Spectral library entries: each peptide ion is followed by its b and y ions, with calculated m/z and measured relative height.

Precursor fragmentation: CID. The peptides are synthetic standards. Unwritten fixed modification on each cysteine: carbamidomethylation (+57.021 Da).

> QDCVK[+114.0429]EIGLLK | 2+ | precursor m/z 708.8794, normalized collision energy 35
244.0928; 4% "b2"
260.1969; 28% "y2"
272.1969; 1% "y5^2+"
373.2809; 17% "y3"
404.1234; 6% "b3"
430.3024; 97% "y4"
437.6898; 2% "b6^2+"
457.7871; 14% "y7^2+"
494.2318; 2% "b7^2+"
503.1919; 8% "b4"
507.3213; 12% "y8^2+"
522.7426; 2% "b8^2+"
543.3865; 55% "y5"
579.2846; 7% "b9^2+"
587.3367; 71% "y9^2+"
635.8267; 9% "b10^2+"
644.8501; 19% "y10^2+"
672.4291; 100% "y6"
745.3298; 7% "b5"
874.3723; 6% "b6"
914.5670; 68% "y7"
987.4564; 13% "b7"
1013.6354; 13% "y8"
1044.4779; 3% "b8"
1157.5619; 9% "b9"
1173.6660; 10% "y9"
1270.6460; 8% "b10"
1288.6930; 1% "y10"

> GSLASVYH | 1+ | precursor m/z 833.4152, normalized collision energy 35
258.1448; 1% "b3"
319.1401; 100% "y2"
329.1819; 7% "b4"
416.2140; 2% "b5"
418.2085; 19% "y3"
505.2405; 32% "y4"
515.2824; 18% "b6"
576.2776; 22% "y5"
678.3457; 23% "b7"
689.3617; 17% "y6"
776.3937; 2% "y7"

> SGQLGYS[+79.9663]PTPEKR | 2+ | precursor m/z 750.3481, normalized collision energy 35
273.1194; 16% "b3"
303.2139; 38% "y2"
364.2085; 16% "y6^2+"
386.2034; 17% "b4"
432.2565; 12% "y3"
443.2249; 27% "b5"
529.3093; 72% "y4"
557.7501; 19% "y9^2+"
606.2882; 13% "b6"
614.2921; 30% "y10^2+"
630.3569; 11% "y5"
663.2923; 9% "b12^2+"
678.3214; 20% "y11^2+"
706.8322; 14% "y12^2+"
727.4097; 100% "y6"
773.2866; 8% "b7"
894.4081; 25% "y7"
971.3870; 6% "b9"
1057.4714; 8% "y8"
1114.4929; 29% "y9"
1197.4824; 17% "b11"
1227.5769; 20% "y10"
1325.5773; 16% "b12"

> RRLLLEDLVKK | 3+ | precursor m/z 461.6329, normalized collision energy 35
147.1128; 6% "y1"
275.2078; 3% "y2"
391.2558; 5% "b6^2+"
448.7693; 45% "b7^2+"
487.3603; 4% "y4"
505.3113; 17% "b8^2+"
554.8455; 54% "b9^2+"
602.3872; 1% "y5"
618.8929; 100% "b10^2+"
896.5312; 2% "b7"

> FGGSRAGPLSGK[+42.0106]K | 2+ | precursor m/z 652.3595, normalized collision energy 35
205.0972; 1% "b2"
262.1186; 2% "b3"
317.2183; 17% "y2"
349.1506; 1% "b4"
374.2398; 31% "y3"
400.2372; 2% "y8^2+"
422.2272; 1% "b9^2+"
461.2718; 50% "y4"
465.7432; 3% "b10^2+"
478.2878; 5% "y9^2+"
494.2540; 1% "b11^2+"
505.2518; 32% "b5"
521.8038; 10% "y10^2+"
550.3146; 29% "y11^2+"
574.3559; 9% "y5"
576.2889; 15% "b6"
578.8253; 28% "y12^2+"
579.3067; 26% "b12^2+"
633.3104; 32% "b7"
671.4086; 22% "y6"
728.4301; 26% "y7"
730.3631; 6% "b8"
799.4672; 31% "y8"
843.4471; 82% "b9"
930.4792; 49% "b10"
955.5684; 5% "y9"
987.5007; 37% "b11"
1042.6003; 3% "y10"
1099.6218; 4% "y11"
1156.6433; 9% "y12"
1157.6062; 100% "b12"

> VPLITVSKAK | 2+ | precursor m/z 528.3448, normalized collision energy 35
197.1284; 5% "b2"
218.1499; 2% "y2"
310.2125; 8% "b3"
346.2449; 2% "y3"
423.2966; 10% "b4"
430.2842; 5% "y8^2+"
433.2769; 6% "y4"
478.8106; 100% "y9^2+"
532.3453; 1% "y5"
623.4127; 2% "b6"
633.3930; 38% "y6"
746.4771; 20% "y7"
838.5397; 2% "b8"
859.5612; 20% "y8"
909.5768; 4% "b9"
956.6139; 3% "y9"

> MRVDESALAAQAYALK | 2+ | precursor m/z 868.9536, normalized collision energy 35
260.1969; 10% "y2"
288.1489; 10% "b2"
331.2340; 24% "y3"
387.2173; 5% "b3"
418.2372; 1% "y8^2+"
451.7237; 3% "b8^2+"
487.2422; 24% "b9^2+"
494.2973; 38% "y4"
502.2442; 98% "b4"
510.2979; 4% "y10^2+"
522.7607; 17% "b10^2+"
565.3344; 39% "y5"
586.7900; 35% "b11^2+"
618.3351; 7% "y12^2+"
622.3086; 63% "b12^2+"
631.2868; 46% "b5"
675.8486; 13% "y13^2+"
693.3930; 24% "y6"
703.8403; 31% "b13^2+"
718.3188; 13% "b6"
725.3828; 5% "y14^2+"
739.3588; 23% "b14^2+"
764.4301; 56% "y7"
789.3560; 34% "b7"
795.9009; 11% "b15^2+"
803.4334; 9% "y15^2+"
835.4672; 52% "y8"
902.4400; 84% "b8"
948.5513; 24% "y9"
973.4772; 95% "b9"
1019.5884; 13% "y10"
1044.5143; 75% "b10"
1106.6205; 50% "y11"
1172.5729; 77% "b11"
1235.6631; 99% "y12"
1243.6100; 91% "b12"
1350.6899; 10% "y13"
1406.6732; 63% "b13"
1449.7584; 28% "y14"
1477.7104; 100% "b14"
1590.7944; 62% "b15"